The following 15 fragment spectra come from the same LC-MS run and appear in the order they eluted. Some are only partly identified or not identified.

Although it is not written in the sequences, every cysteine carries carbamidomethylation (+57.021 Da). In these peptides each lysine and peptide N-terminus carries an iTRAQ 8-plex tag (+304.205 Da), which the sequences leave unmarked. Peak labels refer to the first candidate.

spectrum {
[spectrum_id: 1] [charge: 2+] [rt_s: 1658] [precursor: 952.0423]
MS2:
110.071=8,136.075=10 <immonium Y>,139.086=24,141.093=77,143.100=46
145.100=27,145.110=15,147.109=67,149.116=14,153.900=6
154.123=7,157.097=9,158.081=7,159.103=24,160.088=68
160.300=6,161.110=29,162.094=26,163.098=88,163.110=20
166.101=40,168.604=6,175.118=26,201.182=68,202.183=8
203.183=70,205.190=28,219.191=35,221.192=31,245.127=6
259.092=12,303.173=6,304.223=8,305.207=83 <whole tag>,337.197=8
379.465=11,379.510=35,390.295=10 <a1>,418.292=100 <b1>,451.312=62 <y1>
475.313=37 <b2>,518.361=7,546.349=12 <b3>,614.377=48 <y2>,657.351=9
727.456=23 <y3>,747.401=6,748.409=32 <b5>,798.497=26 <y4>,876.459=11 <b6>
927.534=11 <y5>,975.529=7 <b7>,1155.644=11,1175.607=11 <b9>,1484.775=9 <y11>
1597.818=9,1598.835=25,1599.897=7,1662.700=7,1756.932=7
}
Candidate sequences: {"IGASDQVEAIYK picked at isotope +1": "99%"}

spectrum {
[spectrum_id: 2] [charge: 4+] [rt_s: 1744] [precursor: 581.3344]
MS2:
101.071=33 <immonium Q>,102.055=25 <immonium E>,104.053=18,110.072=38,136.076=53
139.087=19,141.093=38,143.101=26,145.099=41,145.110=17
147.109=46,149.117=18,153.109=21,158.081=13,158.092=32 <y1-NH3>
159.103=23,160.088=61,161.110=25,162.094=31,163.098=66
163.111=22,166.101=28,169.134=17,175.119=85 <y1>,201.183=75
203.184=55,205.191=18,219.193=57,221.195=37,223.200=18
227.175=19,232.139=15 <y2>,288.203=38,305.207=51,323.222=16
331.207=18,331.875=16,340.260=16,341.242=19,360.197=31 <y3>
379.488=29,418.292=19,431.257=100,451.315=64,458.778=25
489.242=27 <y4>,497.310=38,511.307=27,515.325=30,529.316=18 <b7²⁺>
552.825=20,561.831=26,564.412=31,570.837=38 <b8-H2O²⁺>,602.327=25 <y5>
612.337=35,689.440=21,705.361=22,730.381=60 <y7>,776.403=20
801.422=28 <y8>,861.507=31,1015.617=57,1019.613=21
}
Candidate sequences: {"RPTPSTITLFTAGALEQGR picked at isotope +2": "90%"}

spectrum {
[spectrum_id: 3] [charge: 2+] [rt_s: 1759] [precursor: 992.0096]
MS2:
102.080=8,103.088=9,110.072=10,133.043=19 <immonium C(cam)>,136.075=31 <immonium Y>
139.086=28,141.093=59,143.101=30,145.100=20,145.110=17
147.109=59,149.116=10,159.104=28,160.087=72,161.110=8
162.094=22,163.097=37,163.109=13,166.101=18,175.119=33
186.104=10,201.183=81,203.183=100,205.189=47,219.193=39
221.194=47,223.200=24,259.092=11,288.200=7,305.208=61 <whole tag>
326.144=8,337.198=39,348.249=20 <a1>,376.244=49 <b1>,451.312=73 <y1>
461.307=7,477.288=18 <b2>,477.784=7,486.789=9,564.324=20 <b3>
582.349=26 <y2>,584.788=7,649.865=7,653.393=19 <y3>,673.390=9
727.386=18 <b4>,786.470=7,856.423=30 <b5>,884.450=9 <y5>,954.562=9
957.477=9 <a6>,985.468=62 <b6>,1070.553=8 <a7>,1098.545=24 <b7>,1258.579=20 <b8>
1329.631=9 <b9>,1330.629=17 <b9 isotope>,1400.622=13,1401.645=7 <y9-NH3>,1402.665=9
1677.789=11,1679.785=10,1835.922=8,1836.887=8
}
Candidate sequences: {"ATSYEEICAAMK picked at isotope +1": "99%"}

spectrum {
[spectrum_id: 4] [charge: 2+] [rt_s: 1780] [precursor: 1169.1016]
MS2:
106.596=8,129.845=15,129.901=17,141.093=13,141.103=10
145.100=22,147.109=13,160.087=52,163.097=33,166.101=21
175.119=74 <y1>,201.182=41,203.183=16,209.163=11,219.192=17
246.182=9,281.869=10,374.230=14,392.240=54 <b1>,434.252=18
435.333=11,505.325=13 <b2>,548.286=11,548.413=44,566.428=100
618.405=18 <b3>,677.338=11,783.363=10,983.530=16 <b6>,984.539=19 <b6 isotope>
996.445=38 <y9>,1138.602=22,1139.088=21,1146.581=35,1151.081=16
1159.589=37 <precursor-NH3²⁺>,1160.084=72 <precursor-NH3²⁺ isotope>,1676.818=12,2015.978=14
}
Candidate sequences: {"SLLYSDVTRPGGNMYTTR picked at isotope +2": "90%"}

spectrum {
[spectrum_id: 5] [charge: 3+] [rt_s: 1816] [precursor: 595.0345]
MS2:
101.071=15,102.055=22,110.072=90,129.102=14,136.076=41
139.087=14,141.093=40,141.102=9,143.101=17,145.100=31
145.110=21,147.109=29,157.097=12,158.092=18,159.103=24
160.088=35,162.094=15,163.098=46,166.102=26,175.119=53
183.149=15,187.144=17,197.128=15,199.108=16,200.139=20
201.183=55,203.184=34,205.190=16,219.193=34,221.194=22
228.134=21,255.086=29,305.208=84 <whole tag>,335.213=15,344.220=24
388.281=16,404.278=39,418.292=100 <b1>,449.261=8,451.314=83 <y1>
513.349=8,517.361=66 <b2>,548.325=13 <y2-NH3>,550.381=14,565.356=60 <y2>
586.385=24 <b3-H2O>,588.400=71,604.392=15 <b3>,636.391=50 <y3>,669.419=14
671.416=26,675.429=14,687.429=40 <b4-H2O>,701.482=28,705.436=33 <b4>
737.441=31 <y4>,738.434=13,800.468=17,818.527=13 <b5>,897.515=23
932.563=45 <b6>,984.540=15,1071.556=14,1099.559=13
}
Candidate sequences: {"LVSTINITANK picked at isotope +1": "99%"}

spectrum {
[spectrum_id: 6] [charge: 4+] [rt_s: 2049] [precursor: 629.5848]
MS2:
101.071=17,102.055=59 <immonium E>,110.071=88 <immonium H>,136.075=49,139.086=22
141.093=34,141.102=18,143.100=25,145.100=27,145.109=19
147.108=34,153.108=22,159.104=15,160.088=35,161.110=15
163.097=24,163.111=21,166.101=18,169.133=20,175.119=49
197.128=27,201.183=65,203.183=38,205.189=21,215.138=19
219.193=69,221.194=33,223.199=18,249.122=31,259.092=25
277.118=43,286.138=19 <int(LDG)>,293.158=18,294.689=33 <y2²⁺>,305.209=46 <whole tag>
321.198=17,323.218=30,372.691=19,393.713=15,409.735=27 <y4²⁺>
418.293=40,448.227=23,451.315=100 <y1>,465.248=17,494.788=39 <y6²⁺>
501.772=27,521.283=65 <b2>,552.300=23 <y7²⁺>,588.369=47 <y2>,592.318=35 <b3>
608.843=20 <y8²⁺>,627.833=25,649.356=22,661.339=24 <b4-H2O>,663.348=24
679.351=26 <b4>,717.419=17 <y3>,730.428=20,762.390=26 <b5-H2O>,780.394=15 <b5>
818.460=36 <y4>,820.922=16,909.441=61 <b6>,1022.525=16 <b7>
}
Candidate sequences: {"TDASTEIFELDGITEHK picked at isotope +1": "99%"}

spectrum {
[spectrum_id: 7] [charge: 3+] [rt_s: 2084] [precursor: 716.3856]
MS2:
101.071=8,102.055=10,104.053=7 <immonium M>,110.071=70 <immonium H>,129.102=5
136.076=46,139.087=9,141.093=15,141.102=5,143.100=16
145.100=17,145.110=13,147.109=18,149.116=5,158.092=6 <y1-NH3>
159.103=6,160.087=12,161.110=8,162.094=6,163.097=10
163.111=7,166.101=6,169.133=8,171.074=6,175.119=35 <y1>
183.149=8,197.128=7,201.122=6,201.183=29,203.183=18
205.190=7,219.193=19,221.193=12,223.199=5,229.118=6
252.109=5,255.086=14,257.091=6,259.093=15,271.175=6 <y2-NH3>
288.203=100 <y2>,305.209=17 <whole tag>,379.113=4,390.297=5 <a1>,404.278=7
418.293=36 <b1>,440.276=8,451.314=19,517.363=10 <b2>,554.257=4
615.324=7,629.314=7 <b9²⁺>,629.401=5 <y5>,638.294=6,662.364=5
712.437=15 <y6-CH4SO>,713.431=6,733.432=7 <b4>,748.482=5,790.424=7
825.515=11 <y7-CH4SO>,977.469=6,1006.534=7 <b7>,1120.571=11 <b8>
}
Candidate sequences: {"IVTDGTDNHLM(ox)LLDLR picked at isotope +1": "98%"}

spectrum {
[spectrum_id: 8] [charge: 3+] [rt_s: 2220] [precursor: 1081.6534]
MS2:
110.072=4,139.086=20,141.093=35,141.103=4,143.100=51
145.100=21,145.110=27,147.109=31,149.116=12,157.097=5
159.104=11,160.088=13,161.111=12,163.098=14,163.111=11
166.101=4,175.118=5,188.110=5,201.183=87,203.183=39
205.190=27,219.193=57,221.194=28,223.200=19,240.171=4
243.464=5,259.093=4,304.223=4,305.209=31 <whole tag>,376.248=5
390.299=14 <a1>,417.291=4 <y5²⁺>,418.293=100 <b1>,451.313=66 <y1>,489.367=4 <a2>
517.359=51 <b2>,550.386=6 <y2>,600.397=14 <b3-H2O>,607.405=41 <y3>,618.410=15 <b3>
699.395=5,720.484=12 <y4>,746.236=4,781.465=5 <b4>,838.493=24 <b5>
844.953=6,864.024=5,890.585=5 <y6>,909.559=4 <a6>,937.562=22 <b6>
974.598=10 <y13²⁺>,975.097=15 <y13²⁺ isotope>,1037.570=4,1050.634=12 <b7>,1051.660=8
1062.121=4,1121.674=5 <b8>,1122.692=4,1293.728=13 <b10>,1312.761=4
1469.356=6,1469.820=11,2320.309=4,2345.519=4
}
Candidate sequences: {"LVTYGVLAGDKGPIEQTGLIGVK picked at isotope +2": "98%"}

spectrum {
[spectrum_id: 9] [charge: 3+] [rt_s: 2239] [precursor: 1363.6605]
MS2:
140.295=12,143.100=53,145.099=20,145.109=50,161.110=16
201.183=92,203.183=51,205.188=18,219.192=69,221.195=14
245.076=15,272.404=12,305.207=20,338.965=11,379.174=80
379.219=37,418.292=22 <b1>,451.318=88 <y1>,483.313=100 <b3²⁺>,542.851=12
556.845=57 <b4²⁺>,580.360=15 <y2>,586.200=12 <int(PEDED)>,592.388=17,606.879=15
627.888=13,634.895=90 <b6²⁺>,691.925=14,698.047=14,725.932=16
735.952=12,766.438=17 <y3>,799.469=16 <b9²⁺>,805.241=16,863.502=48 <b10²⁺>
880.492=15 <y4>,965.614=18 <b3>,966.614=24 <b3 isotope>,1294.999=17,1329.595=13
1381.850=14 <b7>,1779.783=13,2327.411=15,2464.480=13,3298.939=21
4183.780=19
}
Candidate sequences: {"LKDFVGISEQPEDEDETDYEEMNWEK picked at isotope +1": "90%"}

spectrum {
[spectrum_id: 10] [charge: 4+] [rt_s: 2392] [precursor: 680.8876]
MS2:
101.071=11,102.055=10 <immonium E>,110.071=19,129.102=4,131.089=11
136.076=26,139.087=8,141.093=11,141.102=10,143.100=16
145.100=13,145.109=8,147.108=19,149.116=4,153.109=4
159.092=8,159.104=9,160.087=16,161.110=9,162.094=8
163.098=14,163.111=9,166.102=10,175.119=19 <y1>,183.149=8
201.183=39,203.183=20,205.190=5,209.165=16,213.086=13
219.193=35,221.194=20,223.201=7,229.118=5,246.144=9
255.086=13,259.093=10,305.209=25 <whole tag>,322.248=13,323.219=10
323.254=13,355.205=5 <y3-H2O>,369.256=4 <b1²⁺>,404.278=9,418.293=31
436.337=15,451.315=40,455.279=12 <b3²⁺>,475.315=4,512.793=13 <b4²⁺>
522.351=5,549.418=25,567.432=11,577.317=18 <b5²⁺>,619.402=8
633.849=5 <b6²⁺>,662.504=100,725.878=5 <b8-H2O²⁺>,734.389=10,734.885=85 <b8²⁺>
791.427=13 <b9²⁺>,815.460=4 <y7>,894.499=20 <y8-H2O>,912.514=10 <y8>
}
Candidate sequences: {"KGDDEISDILLPDLTLTPR picked at isotope +1": "99%"}

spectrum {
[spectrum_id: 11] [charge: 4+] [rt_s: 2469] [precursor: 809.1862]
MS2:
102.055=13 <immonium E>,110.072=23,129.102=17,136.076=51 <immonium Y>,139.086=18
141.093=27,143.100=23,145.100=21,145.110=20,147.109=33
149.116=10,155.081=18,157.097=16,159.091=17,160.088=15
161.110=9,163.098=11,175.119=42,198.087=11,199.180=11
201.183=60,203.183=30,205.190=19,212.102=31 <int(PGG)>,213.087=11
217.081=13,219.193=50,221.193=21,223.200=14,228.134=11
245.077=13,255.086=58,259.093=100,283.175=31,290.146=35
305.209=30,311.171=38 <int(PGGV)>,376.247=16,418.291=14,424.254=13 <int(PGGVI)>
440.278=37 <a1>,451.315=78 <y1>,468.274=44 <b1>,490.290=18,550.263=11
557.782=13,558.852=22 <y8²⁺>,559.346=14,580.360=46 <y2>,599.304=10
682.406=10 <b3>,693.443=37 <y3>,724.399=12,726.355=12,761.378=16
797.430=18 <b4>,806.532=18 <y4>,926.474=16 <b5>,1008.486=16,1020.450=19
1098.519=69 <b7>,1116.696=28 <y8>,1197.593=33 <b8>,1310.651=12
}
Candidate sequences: {"YITDEGDVLGVDTFGASAPGGVILEK picked at isotope +2": "90%"}

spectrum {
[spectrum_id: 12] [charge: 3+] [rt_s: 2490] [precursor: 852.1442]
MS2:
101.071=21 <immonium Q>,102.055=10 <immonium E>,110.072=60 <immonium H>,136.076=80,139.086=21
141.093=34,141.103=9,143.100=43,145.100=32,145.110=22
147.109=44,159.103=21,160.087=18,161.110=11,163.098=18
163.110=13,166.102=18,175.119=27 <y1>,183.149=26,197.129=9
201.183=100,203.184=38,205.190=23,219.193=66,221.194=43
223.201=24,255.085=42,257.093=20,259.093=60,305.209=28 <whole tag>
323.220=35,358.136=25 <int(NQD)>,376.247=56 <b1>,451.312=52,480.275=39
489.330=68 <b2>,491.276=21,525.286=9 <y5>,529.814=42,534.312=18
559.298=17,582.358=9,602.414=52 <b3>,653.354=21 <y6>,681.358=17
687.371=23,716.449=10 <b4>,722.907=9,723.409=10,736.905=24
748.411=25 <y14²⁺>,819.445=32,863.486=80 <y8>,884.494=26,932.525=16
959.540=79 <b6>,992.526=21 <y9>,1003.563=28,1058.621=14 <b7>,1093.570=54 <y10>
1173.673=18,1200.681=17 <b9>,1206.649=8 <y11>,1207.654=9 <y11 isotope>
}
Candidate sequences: {"ALINQDVAAFITEPIQGHGVR picked at isotope +1": "99%"}

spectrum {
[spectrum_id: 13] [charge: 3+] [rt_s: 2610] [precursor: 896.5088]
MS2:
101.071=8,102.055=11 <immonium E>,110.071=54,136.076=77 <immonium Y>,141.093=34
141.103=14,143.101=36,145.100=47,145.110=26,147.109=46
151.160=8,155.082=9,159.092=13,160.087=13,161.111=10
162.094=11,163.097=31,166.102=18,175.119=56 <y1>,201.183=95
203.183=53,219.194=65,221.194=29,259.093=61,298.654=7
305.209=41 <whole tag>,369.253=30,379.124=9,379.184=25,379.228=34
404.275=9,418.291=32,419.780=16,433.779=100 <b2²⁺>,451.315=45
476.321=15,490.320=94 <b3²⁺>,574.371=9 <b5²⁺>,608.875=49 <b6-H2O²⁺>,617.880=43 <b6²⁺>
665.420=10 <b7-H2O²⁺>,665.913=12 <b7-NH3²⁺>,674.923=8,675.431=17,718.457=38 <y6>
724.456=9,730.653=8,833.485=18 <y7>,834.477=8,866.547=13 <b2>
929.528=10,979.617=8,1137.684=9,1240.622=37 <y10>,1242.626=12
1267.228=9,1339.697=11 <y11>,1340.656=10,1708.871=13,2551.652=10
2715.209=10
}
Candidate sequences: {"KEIPASIVYEDDLVLAFR picked at isotope +1": "99%"}

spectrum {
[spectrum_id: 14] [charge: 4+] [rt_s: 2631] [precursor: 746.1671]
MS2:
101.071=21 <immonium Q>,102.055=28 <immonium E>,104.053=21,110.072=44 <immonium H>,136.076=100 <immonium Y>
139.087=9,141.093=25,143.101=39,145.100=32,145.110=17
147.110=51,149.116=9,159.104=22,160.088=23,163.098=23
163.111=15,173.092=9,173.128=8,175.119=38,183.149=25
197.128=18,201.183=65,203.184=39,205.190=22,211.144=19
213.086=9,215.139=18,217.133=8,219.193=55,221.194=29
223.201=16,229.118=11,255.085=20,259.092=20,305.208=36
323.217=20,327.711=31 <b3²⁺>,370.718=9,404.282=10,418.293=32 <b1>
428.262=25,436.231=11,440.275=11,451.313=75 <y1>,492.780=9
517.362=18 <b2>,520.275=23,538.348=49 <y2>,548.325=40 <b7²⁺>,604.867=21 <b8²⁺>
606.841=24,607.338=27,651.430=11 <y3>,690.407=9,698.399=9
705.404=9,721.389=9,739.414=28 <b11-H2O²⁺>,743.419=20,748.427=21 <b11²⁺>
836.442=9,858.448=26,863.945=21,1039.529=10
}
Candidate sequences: {"LVHLAQEIN(deam)ATLLTNDYNLSK picked at isotope +2": "60%", "LVHLAQEINATLLTN(deam)DYNLSK picked at isotope +2": "10%", "LVHLAQEINATLLTNDYN(deam)LSK picked at isotope +2": "5%"}

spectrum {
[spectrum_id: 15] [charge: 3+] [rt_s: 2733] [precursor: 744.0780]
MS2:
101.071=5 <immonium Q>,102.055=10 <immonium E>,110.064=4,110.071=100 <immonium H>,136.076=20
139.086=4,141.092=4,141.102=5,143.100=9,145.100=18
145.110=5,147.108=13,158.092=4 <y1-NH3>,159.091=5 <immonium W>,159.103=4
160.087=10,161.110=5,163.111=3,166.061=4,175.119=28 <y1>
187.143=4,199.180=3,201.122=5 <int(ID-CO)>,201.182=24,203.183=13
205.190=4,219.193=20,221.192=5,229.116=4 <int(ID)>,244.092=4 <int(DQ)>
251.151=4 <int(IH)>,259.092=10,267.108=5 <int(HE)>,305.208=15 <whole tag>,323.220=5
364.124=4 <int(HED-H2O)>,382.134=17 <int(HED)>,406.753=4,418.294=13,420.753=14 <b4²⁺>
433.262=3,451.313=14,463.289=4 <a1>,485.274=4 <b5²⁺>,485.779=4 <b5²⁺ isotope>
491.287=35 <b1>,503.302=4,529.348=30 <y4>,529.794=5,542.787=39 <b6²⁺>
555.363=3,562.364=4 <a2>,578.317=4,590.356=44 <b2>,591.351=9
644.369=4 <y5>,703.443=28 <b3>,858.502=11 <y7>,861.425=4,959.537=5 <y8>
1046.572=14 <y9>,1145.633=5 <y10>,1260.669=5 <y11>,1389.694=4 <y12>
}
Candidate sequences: {"WVIHEDVSTTIDQLLR picked at isotope +1": "99%"}

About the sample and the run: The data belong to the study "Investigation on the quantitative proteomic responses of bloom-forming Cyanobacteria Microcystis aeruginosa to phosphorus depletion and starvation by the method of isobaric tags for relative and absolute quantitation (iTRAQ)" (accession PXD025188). The sample was sourced from Microcystis aeruginosa. Experimental condition: strain: FACHB-905; material: cells; medium: BG-11 with varied phosphorus; time: 7 days; mixed conditions: phosphorus 5.4 mg/L (2 replicates), 0.054 mg/L (3 replicates), 0 mg/L (3 replicates); fraction: SCX fraction 10. The sample was digested using trypsin. Run on Q Exactive HF, fragmented with HCD.